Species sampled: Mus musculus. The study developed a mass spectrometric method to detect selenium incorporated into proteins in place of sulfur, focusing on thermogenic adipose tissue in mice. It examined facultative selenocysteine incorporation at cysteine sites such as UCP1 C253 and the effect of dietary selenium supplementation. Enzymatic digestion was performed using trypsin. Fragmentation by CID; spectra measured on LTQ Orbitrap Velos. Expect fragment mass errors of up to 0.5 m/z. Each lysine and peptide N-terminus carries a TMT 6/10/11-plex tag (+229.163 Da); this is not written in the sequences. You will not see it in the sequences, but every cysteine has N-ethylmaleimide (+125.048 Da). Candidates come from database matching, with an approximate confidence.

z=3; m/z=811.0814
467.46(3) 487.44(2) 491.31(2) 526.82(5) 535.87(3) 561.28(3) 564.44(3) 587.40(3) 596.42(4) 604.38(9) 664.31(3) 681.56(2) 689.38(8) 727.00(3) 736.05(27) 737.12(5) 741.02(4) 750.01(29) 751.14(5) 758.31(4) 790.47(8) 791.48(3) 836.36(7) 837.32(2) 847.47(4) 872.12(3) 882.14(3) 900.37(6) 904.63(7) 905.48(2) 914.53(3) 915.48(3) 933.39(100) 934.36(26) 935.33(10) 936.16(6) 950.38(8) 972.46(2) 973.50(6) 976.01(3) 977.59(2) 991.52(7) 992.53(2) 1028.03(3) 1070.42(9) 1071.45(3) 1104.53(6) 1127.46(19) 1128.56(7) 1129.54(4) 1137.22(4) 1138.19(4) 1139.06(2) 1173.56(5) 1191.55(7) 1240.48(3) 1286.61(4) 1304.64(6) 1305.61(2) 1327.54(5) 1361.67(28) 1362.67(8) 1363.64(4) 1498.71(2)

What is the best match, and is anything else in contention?
FNIWGGSLSLGHPFGATGCR (99%)

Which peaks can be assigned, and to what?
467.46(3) [?] 487.44(2) [?] 491.31(2) [b2] 526.82(5) [?] 535.87(3) [?] 561.28(3) [y4] 564.44(3) [y10(2+)] 587.40(3) [?] 596.42(4) [?] 604.38(9) [b3] 664.31(3) [y12(2+)] 681.56(2) [?] 689.38(8) [y6] 727.00(3) [?] 736.05(27) [?] 737.12(5) [?] 741.02(4) [?] 750.01(29) [b12(2+)] 751.14(5) [?] 758.31(4) [?] 790.47(8) [b4] 791.48(3) [b4 M+1] 836.36(7) [y7] 837.32(2) [y7 M+1] 847.47(4) [b5] 872.12(3) [b14(2+)] 882.14(3) [?] 900.37(6) [?] 904.63(7) [?] 905.48(2) [?] 914.53(3) [y17(2+)] 915.48(3) [?] 933.39(100) [y8] 934.36(26) [y8 M+1] 935.33(10) [?] 936.16(6) [?] 950.38(8) [?] 972.46(2) [?] 973.50(6) [b7-18] 976.01(3) [?] 977.59(2) [?] 991.52(7) [b7] 992.53(2) [b7 M+1] 1028.03(3) [y19(2+)] 1070.42(9) [y9] 1071.45(3) [y9 M+1] 1104.53(6) [b8] 1127.46(19) [y10] 1128.56(7) [y10 M+1] 1129.54(4) [?] 1137.22(4) [?] 1138.19(4) [?] 1139.06(2) [?] 1173.56(5) [b9-18] 1191.55(7) [b9] 1240.48(3) [y11] 1286.61(4) [?] 1304.64(6) [b10] 1305.61(2) [b10 M+1] 1327.54(5) [y12] 1361.67(28) [b11] 1362.67(8) [b11 M+1] 1363.64(4) [?] 1498.71(2) [b12]

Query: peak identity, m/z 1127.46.
Peak at m/z 1127.46, assigned y10: the last 10 residues (GHPFGATGCR), charge 1+.

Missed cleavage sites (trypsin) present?
Missed cleavages: none.

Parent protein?
Trifunctional enzyme subunit beta, mitochondrial (Hadhb, Q99JY0), residues 418 to 437.